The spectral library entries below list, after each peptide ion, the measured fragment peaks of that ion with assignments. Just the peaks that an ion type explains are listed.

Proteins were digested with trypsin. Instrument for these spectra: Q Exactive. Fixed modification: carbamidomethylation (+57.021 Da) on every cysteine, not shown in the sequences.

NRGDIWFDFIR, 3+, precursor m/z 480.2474
120.081	676	imm(F)
159.092	999	imm(W)
175.119	221	y1
235.108	87	int(FD-CO)
254.127	40	b2-NH3
263.103	105	int(FD)
271.151	24	b2
271.176	84	y2-NH3
288.203	38	y2
410.171	20	int(FDF)
426.172	30	b4-NH3
435.272	333	y3
443.201	995	b4
528.286	24	a5
533.268	33	y4-NH3
550.299	314	y4
556.284	346	b5
697.367	392	y5
742.358	152	b6
How sure: high, 99%

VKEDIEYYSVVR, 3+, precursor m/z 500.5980
102.056	101	imm(E)
112.087	36	imm(R-NH3)
136.076	999	imm(Y)
158.093	48	y1-NH3
159.113	68	int(SV-CO)
175.120	252	y1
187.108	55	int(SV)
223.108	45	int(YS-CO)
251.103	45	int(YS)
257.161	77	y2-NH3
274.188	65	y2
373.256	50	y3
460.290	424	y4
472.238	28	b4
623.351	184	y5
714.366	32	b6
786.414	103	y6
How sure: high, 99%

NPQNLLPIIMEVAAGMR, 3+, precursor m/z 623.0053
104.053	512	imm(M)
158.093	139	y1-NH3
175.119	375	y1
183.149	377	int(LP-CO)
211.146	74	int(LP)
233.095	91	int(ME-CO)
261.091	377	int(ME)
340.162	195	b3
346.153	102	y3-NH3
363.182	338	y3
417.188	78	y4-NH3
434.217	439	y4
453.247	147	int(PQNL)
505.257	999	y5
550.265	139	b5-NH3
566.330	83	int(PQNLL)
567.289	526	b5
604.324	830	y6
663.348	213	b6-NH3
680.373	816	b6
733.366	691	y7
864.400	585	y8
890.518	252	b8
How sure: high, 98%

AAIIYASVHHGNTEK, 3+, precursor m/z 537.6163
110.069	609	imm(H)
115.087	451	a2
129.103	625	y1-H2O
130.087	285	y1-NH3
136.076	999	imm(Y)
143.082	311	b2
147.113	443	y1
199.181	411	int(II-CO)
207.113	340	int(YA-CO)
227.177	121	int(II)
235.108	192	int(YA)
256.166	308	b3
258.145	186	y2-H2O
275.125	69	int(HH)
304.130	170	int(YAS-H2O)
322.138	90	int(YAS)
531.263	83	y10-H2O++
540.267	214	y10++
548.269	258	y5
685.331	534	y6
822.380	294	y7
1008.481	289	y9
1079.522	134	y10
1242.578	573	y11
How sure: high, 99%

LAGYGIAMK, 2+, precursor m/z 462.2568
129.103	673	y1-H2O
130.087	239	y1-NH3
136.076	845	imm(Y)
143.119	313	int(GI-CO)
147.113	551	y1
157.134	999	a2
171.113	218	int(GI)
185.129	365	b2
193.098	233	int(GY-CO)
221.093	130	int(GY)
242.150	304	b3
278.114	250	int(GYG)
278.155	314	y2
349.151	248	int(AGYG)
349.191	477	y3
519.300	290	y5
739.382	376	y7
810.417	398	y8
How sure: high, 99%

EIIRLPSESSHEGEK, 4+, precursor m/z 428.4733
102.056	207	a1
110.072	403	imm(H)
112.088	160	imm(R-NH3)
129.103	339	y1-H2O
130.087	227	y1-NH3
147.113	196	y1
189.087	145	int(SE-CO)
215.140	185	a2
217.083	64	int(SE)
225.098	50	int(SH)
242.199	49	int(IR-CO)
258.145	50	y2-H2O
267.110	63	int(HE)
270.193	145	int(IR)
333.177	102	y3
383.279	84	int(IIR)
387.177	44	y7++
441.172	64	int(ESSH)
444.209	96	y4-H2O
462.221	124	y4
494.310	999	b4-H2O
599.282	180	y5
607.396	83	b5-H2O
686.312	154	y6
773.343	168	y7
884.364	66	y8-H2O
989.427	104	y9
How sure: high, 99%